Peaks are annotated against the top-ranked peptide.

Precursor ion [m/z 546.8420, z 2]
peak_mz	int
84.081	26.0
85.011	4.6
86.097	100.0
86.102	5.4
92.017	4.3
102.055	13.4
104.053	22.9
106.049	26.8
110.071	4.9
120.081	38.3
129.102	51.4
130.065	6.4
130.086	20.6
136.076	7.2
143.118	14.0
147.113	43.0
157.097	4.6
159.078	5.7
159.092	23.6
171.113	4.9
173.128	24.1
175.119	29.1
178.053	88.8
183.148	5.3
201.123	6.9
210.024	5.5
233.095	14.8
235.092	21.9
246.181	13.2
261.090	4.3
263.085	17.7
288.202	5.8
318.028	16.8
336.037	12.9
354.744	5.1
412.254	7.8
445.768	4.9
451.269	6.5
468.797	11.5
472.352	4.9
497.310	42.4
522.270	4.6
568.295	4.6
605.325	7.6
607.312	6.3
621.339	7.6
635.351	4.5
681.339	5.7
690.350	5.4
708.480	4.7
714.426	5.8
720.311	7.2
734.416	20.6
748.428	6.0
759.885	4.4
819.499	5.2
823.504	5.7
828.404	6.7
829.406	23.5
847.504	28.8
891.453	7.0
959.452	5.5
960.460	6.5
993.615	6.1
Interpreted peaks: 147.113 -> y1 | 246.181 -> y2 | 472.352 -> y4 | 708.480 -> y6 | 354.744 -> y6(2+) | 823.504 -> y7 | 412.254 -> y7(2+) | 468.797 -> y8(2+) | 993.615 -> y9 | 497.310 -> y9(2+) | 157.097 -> b2 | 522.270 -> b5 | 621.339 -> b6 | 734.416 -> b7 | 847.504 -> b8 | 130.086 -> y1-NH3 | 129.102 -> a2 | 143.118 -> GL-CO internal | 171.113 -> GL internal | 84.081 -> imm. K-NH3 | 86.097 -> imm. L/I | 110.071 -> imm. H
Suggested sequence: VGLDHVLLVK, very high, 99%
PTMs: none | Formula: C51H89N13O13 | Protein's organism: Pseudomonas aeruginosa | Observed mass: 1091.669 Da

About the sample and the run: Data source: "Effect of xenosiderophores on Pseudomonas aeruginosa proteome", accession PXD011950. In terms of species, the sample is from Pseudomonas aeruginosa PAO1. Cells lysed by sonication; protein precipitated with ammonium acetate in methanol, reduced, alkylated and digested with trypsin; nanoLC-MS/MS on an EASY-nLC 1000 with a Q Exactive Plus, label-free shotgun proteomics. The sample: strain: PAO1; material: cell lysate; medium: iron-starvation medium. Proteins were subjected to digestion with trypsin.